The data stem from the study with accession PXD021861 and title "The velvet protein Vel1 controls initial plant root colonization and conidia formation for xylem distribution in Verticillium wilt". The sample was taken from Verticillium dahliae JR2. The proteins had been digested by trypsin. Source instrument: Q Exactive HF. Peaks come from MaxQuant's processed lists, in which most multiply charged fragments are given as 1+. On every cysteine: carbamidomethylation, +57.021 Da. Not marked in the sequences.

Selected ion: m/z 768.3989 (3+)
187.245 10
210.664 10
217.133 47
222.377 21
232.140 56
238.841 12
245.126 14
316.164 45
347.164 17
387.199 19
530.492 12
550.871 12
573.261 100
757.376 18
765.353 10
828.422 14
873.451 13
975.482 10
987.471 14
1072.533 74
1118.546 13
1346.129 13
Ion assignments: int(PF-28) 217.13, y2 232.14, int(PF) 245.13, int(PFA) 316.16, y3 347.16, int(PFAA) 387.20, y5 573.26, y7 757.38, y8 828.42, y9 975.48, y10 1072.53, b10 1118.55
Putative peptide: TGLGWDLDFIIPFAAIPEN[Deamidated]GR - probable, 90%
PTMs: deamidation on N19
Calculated monoisotopic mass: 2302.1634 Da
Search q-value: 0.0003
Stretches of unproven order: T1-I10, A15-I16, P17-E18, G20-R21